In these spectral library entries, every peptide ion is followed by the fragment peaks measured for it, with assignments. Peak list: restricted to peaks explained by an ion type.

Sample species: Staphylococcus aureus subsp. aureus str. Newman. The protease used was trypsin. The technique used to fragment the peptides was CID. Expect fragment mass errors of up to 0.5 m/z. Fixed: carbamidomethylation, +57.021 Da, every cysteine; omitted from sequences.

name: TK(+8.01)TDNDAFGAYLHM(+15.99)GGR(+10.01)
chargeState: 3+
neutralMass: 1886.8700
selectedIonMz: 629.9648
mass_to_charge: [238.19,430.40,446.19,494.16,583.20,603.21,696.50,717.78,722.02,775.60,817.02,826.05,859.37,860.54]
i: [5,5,6,5,17,10,8,12,4,14,23,100,7,5]
annotation: ["b2","y7++","y4","y9++","y5","y11++","y6","y13++","b13++","y14++","y15-H2O++","y15++","y7","y7 13C"]
P(correct): 0.99